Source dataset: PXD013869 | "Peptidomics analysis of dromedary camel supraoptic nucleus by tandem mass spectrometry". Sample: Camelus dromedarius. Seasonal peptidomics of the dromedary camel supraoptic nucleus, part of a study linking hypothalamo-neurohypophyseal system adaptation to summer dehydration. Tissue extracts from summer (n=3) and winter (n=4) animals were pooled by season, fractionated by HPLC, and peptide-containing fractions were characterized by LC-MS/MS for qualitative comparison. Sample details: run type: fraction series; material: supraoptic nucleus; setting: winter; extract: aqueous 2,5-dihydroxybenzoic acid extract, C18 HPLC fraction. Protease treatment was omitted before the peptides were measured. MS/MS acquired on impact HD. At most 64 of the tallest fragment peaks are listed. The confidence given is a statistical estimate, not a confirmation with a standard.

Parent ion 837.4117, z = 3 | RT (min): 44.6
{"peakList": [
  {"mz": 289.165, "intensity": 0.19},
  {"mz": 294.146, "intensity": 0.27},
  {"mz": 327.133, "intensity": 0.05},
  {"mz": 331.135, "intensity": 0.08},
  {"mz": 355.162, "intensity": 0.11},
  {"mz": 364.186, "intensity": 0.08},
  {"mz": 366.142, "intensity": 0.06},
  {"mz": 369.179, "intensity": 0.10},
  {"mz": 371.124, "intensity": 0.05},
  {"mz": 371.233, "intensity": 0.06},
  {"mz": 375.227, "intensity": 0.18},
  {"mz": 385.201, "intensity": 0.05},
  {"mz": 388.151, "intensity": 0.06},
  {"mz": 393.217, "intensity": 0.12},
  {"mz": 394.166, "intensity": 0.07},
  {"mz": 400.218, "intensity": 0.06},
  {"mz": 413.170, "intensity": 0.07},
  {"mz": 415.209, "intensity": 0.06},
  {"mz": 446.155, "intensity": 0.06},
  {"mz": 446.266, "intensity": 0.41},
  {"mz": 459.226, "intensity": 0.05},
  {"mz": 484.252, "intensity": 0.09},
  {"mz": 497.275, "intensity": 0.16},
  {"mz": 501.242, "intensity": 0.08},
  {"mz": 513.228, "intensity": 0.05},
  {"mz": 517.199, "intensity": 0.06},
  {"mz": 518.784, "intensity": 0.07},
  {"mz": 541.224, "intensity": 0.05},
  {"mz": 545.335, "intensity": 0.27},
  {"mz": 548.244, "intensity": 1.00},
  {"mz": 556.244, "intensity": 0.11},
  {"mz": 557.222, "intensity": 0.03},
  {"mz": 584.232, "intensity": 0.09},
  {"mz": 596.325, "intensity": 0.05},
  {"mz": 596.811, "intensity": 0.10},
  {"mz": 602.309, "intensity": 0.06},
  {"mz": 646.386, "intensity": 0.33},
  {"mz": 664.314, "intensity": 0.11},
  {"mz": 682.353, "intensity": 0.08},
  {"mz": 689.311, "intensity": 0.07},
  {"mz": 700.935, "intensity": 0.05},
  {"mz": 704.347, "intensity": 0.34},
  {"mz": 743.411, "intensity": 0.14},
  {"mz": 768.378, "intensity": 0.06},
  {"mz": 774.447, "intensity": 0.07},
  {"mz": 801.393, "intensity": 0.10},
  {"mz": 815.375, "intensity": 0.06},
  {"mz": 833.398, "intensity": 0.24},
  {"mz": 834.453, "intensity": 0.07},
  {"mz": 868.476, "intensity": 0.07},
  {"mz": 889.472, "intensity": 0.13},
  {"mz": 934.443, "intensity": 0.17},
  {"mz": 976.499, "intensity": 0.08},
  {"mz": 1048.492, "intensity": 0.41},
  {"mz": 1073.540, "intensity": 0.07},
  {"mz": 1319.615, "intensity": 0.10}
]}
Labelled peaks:
- b3+, 364.186
- y3+, 394.166
- b4+, 501.242
- y5+, 548.244
- b10++, 596.325
- b5+, 664.314
- b12++, 682.353
- y6+, 704.347
- y7-H2O+, 815.375
- y7+, 833.398
- y8+, 934.443
- y9+, 1048.492
- y12+, 1319.615
Best candidate: IYSHYKQATVGDVNTERPGM(ox)LD
Confidence in the match: strong
Mods: oxidation on M20; Elemental formula: C108H168N30O37S; Calculated mass: 2509.1907 Da; Mass error: +9.0 ppm; Explained intensity: 38%; Backbone bonds with an ion: 11 of 21; Order not fixed by the main ion series: I1-S3, K6-V10, G11-D12, P18-G19, M20-D22